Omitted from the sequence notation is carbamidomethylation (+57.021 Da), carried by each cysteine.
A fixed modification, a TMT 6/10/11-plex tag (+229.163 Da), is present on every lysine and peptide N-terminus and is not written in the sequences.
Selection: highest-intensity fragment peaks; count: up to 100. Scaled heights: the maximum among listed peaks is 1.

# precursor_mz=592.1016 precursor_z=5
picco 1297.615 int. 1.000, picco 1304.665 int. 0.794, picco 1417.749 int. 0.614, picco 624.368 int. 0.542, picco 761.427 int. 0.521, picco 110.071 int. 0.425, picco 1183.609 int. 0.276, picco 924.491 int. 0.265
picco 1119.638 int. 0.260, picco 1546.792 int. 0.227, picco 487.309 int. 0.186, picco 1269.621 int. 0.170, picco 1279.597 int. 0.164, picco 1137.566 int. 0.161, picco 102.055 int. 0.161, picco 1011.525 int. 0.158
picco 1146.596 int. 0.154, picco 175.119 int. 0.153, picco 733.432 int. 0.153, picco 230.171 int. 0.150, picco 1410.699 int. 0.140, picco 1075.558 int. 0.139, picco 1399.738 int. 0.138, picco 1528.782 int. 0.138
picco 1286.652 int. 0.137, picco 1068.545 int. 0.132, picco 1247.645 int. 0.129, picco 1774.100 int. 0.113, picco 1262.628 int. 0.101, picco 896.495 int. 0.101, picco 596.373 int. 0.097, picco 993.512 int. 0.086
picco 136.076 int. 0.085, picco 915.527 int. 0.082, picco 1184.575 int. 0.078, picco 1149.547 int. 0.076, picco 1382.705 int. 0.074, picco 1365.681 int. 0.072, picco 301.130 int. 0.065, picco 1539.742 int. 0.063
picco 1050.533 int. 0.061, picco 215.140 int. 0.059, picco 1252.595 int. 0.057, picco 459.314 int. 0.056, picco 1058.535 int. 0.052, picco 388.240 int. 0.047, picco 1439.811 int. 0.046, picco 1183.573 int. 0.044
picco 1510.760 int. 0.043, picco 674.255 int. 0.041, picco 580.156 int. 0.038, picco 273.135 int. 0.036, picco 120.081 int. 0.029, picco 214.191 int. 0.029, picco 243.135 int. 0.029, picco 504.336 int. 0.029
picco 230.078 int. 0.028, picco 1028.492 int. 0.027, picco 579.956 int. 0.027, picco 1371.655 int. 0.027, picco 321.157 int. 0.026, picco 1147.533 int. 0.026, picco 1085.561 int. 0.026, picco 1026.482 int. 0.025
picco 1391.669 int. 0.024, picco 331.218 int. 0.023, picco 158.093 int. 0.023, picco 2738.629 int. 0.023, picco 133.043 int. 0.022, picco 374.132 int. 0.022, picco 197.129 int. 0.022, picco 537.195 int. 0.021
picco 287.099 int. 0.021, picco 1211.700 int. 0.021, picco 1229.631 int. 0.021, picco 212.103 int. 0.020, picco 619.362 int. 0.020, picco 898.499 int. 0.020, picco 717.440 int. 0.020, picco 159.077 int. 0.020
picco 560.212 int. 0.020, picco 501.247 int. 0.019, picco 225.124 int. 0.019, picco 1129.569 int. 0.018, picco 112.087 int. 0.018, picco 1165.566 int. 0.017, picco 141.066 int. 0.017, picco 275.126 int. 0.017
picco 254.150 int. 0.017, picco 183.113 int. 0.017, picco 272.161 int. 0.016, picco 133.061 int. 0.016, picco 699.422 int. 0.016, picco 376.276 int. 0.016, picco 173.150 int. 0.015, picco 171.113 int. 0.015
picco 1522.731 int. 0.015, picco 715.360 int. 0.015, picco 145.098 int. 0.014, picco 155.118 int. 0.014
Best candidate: TGVHHYSGN(+0.98)NIELGTACGKYYR
Est. probability: 0.85
Alternative assignments: TGVHHYSGNN(+0.98)IELGTACGKYYR [0.15]
Same sequence; the site is what is uncertain.
Modifications: deamidation on N9
Calculated mass: 2955.4703 Da
Mass error: +0.4 ppm
Matched intensity: 81%
Cleavages seen: 19 of 21
Taxon: Homo sapiens
Neutral mass: 2955.472 Da
Order taken from the database: G18-K19
Ion assignments (best match):
Imm-E: 102.055
Imm-H: 110.071
Imm-R-NH3: 112.087
Imm-C(cam): 133.043
Imm-Y: 136.076
int(GT-H2O): 141.066
y1-NH3: 158.093
int(GT): 159.077
int(LG): 171.113
y1: 175.119
int(IE-CO): 215.140
int(IE-H2O): 225.124
int(N(+0.98)N): 230.078
intact tag: 230.171
int(IE): 243.135
int(LGT-H2O): 254.150
int(LGT): 272.161
int(HY-CO): 273.135
int(HH): 275.126
int(GN(+0.98)N): 287.099
int(HY): 301.130
y2-NH3: 321.157
b1: 331.218
int(SGN(+0.98)N): 374.132
b2: 388.240
a3: 459.314
b3: 487.309
y3: 501.247
a4: 596.373
b4: 624.368
a5: 733.432
b5: 761.427
a6: 896.495
y5-NH3: 898.499
y5: 915.527
b6: 924.491
b7-H2O: 993.512
b7: 1011.525
b8-H2O: 1050.533
y6-NH3: 1058.535
b8: 1068.545
y6: 1075.558
y7-NH3: 1129.569
y7: 1146.596
b9-H2O: 1165.566
b9: 1183.573
y8-H2O: 1229.631
y8: 1247.645
a10: 1269.621
b10-H2O: 1279.597
y9-H2O: 1286.652
b10: 1297.615
y9: 1304.665
a11: 1382.705
y10-H2O: 1399.738
b11: 1410.699
y10: 1417.749
y11-H2O: 1528.782
b12: 1539.742
y11: 1546.792

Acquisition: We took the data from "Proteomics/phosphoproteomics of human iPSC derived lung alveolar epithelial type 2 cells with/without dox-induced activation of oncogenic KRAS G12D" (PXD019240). Organism of origin: Homo sapiens. Conditions of this sample: strain: iPSC line with NKX2-1 GFP and SFTPC tdTomato reporters; material: iPSC-derived alveolar epithelial type 2 cells; genotype: doxycycline-inducible KRAS G12D in AAVS1; extract: whole proteome; tmt mix: doxycycline vs vehicle. Protease: trypsin. Instrument of acquisition: Q Exactive HF-X. Fragment m/z values are singly charged equivalents where a charge could be assigned, and as recorded otherwise.